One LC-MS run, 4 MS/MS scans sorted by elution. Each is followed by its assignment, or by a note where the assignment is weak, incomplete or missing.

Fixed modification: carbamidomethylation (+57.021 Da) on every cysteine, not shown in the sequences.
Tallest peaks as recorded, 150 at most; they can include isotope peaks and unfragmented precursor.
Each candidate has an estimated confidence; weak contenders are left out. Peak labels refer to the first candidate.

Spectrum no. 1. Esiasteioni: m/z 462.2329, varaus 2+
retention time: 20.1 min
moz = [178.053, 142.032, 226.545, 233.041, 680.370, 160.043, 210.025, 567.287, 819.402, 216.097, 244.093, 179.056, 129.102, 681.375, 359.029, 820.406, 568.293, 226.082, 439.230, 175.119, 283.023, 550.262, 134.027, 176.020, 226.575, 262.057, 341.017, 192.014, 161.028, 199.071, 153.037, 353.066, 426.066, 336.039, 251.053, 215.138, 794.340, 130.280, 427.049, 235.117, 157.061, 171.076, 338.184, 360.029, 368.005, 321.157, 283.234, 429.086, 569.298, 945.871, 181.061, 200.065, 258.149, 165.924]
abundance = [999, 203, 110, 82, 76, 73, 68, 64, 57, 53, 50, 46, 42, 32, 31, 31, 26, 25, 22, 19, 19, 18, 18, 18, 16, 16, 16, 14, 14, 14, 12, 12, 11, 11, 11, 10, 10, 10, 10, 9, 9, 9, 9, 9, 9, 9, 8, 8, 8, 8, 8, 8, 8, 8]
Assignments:
175.12 y1
338.18 y2
439.23 y3
567.29 y4
680.37 y5
244.09 b2
321.16 y2-NH3
550.26 y4-NH3
226.08 b2-H2O
216.10 a2
568.29 y4 isotope
569.30 y4 2nd isotope
681.38 y5 isotope
Candidate peptides:
1) NEIQTYR, probability 0.75
2) other, probability 0.25

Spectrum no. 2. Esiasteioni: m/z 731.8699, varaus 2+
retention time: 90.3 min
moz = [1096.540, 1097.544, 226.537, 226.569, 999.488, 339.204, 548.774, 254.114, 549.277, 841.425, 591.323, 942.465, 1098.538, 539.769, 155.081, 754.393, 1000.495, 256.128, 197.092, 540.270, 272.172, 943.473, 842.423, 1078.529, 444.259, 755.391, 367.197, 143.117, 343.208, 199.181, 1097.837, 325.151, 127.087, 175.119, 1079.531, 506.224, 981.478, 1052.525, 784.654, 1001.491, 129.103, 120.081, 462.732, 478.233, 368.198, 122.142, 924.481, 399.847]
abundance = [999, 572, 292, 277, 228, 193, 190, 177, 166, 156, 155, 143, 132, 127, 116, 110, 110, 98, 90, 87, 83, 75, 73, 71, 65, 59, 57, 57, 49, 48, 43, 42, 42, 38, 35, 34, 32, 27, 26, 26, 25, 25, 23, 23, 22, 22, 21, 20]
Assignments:
175.12 y1
272.17 y2
343.21 y3
444.26 y4
591.32 y5
754.39 y6
841.43 y7
942.47 y8
999.49 y9
1096.54 y10
548.77 y10^2+
197.09 b2
254.11 b3
367.20 b4
462.73 y8-H2O^2+
981.48 y9-H2O
1078.53 y10-H2O
539.77 y10-H2O^2+
339.20 a4
127.09 int(PG-CO)
155.08 int(PG)
256.13 int(PGT)
506.22 int(PGTSY)
120.08 imm(F)
368.20 b4 isotope
540.27 y10-H2O^2+ isotope
549.28 y10^2+ isotope
755.39 y6 isotope
842.42 y7 isotope
943.47 y8 isotope
1000.50 y9 isotope
1001.49 y9 2nd isotope
1079.53 y10-H2O isotope
1097.54 y10 isotope
1098.54 y10 2nd isotope
Candidate peptides:
1) VN[Ammonia-loss]GIPGTSYFTAPR, probability 0.75
2) other, probability 0.25

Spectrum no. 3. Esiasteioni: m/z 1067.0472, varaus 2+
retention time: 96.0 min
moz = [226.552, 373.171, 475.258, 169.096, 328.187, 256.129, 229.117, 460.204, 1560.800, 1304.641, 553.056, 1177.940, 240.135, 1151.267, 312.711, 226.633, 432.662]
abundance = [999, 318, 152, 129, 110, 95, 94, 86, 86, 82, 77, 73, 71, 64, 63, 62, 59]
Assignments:
373.17 y4
460.20 y5
229.12 b2
328.19 b3
475.26 b4
1560.80 b15
240.14 int(PAA)
256.13 int(SPA)
Candidate peptides:
1) DIVFVVGVPHEDPGVISPAAD, probability 0.90
PTMs: none
Elemental formula: C97H149N23O31
Bond coverage: 6 of 20
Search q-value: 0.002
Cleavage: one end was not made by the enzyme

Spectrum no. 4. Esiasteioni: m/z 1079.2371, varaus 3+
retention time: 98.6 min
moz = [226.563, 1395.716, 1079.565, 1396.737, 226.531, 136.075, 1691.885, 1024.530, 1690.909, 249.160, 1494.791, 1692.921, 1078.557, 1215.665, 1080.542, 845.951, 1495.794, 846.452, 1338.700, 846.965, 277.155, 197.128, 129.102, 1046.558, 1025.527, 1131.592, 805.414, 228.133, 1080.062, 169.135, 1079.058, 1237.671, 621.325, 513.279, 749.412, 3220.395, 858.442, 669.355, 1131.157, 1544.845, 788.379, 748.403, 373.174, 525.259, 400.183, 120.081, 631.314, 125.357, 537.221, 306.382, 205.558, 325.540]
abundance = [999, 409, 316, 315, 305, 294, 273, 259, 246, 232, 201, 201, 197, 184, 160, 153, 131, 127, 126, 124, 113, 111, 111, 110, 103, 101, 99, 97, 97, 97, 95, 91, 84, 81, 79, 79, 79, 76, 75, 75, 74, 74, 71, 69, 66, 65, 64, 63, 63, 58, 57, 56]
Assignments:
1024.53 y9
1237.67 y11
1338.70 y12
1395.72 y13
1494.79 y14
1690.91 y16
845.95 y16^2+
1215.67 y25^2+
277.16 b2
805.41 b8
129.10 y1-H2O
631.31 b6-H2O
858.44 b9-H2O
249.16 a2
228.13 int(GIG)
373.17 int(LSDG)
120.08 imm(F)
136.08 imm(Y)
846.45 y16^2+ isotope
1025.53 y9 isotope
1495.79 y14 isotope
Candidate peptides:
1) YLSDGIGVAVGLGLGGDPVVGTNVSEAFDTVKK with an M+1 precursor, probability 0.60
2) other, probability 0.40

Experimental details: Source organism: Fervidobacterium changbaicum. Bead-beating protein extraction, short SDS-PAGE migration, single band excision, cysteine alkylation, trypsin digestion; Exploris 480 data-dependent acquisition, label-free spectral counting. Conditions of this sample: strain: CBS-1; genome: CP026721. Proteolysis was carried out with trypsin. Instrument of acquisition: Orbitrap Exploris 480.